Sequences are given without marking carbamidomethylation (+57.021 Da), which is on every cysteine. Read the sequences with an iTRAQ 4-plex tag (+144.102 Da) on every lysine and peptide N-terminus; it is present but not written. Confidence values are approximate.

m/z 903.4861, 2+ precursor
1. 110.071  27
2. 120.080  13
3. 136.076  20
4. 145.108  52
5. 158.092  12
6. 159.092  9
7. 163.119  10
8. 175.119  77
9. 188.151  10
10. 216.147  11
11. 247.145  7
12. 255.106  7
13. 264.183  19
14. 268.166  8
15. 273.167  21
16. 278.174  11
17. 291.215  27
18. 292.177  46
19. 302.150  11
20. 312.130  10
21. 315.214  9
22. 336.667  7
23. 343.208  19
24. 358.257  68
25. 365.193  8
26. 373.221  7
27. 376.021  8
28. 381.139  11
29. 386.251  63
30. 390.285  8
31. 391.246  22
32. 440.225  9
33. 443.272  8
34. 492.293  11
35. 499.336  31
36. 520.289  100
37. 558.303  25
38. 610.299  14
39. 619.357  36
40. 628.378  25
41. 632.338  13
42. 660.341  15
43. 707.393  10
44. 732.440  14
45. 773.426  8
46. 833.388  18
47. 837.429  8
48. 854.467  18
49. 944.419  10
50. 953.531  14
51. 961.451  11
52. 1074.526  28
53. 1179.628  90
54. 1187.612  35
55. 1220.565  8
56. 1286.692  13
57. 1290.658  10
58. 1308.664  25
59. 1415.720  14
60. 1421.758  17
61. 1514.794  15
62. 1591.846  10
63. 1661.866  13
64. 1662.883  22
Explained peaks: 120.080 imm(F), 145.108 intact tag, 158.092 y1-NH3, 175.119 y1, 264.183 a1, 292.177 b1, 391.246 b2, 492.293 a3, 520.289 b3, 619.357 b4, 732.440 b5, 833.388 y7, 944.419 y8-NH3, 961.451 y8, 1074.526 y9, 1187.612 y10, 1286.692 y11, 1415.720 y12, 1514.794 y13
Interpretation: FVEVLLQNNTQSNR
Conf.: 99%
PTMs: only the fixed ones
Molecular formula: C75[13C]3H128N23[15N]O25
Calculated monoisotopic mass: 1804.9553 Da
Error: +1.3 ppm
Explained intensity: 41%
Protein's organism: Mus musculus
Observed mass: 1804.958 Da

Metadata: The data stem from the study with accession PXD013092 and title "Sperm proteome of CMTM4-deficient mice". The sample was prepared from Mus musculus. The sample: material: sperm; itraq mix: Cmtm4 knockout and wild type. Peptides were produced with trypsin as the protease. Analysis was carried out on Q Exactive.